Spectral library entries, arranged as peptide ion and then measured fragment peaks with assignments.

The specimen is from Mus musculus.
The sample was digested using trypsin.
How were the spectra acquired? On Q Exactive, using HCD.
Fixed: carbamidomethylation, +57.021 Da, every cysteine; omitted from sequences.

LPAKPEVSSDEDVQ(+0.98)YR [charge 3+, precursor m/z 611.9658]
1424.615 (Intensität 67) [y12]
1406.588 (Intensität 10)
1198.519 (Intensität 13) [y10]
1099.453 (Intensität 56) [y9]
1012.419 (Intensität 49) [y8]
994.412 (Intensität 7) [y8-H2O]
925.386 (Intensität 50) [y7]
924.402 (Intensität 9)
911.445 (Intensität 9)
860.902 (Intensität 15) [y15++]
822.467 (Intensität 8) [b8]
810.360 (Intensität 74) [y6]
792.349 (Intensität 22) [y6-H2O]
776.857 (Intensität 19) [y13++]
768.351 (Intensität 10) [y13-NH3++]
735.436 (Intensität 15) [b7]
712.809 (Intensität 18) [y12++]
709.387 (Intensität 12)
681.318 (Intensität 100) [y5]
680.335 (Intensität 14)
636.372 (Intensität 12) [b6]
622.353 (Intensität 25) [int PAKPEV]
618.280 (Intensität 10)
615.260 (Intensität 8) [int PEVSSD]
578.262 (Intensität 14)
566.291 (Intensität 72) [y4]
565.305 (Intensität 12)
523.286 (Intensität 12) [int PAKPE]
520.747 (Intensität 7)
497.307 (Intensität 8)
467.223 (Intensität 57) [y3]
456.226 (Intensität 28)
449.213 (Intensität 7) [y3-H2O]
447.221 (Intensität 8)
410.274 (Intensität 8) [b4]
397.740 (Intensität 8)
360.102 (Intensität 8) [int DED]
355.196 (Intensität 13) [int KPE]
341.200 (Intensität 15)
338.181 (Intensität 81) [y2]
326.170 (Intensität 26) [int PEV]
321.154 (Intensität 8) [y2-NH3]
311.680 (Intensität 12)
302.873 (Intensität 11)
297.683 (Intensität 40)
297.191 (Intensität 40) [int PAK]
296.657 (Intensität 7)
282.180 (Intensität 8) [b3]
245.076 (Intensität 16) [int DE]
227.101 (Intensität 32) [int PE]
211.143 (Intensität 18) [b2]
203.065 (Intensität 9) [int SD]
200.139 (Intensität 23) [int AK]
199.107 (Intensität 11) [int PE-CO]
187.107 (Intensität 10) [int VS]
183.149 (Intensität 22) [a2]
175.118 (Intensität 35) [y1]
175.071 (Intensität 10) [int SS]
169.096 (Intensität 23) [int PA]
158.092 (Intensität 12) [y1-NH3]
157.060 (Intensität 11) [int SS-H2O]
141.102 (Intensität 17) [int PA-CO]
136.075 (Intensität 9) [imm. Y]
129.102 (Intensität 89)
Est. probability: 0.99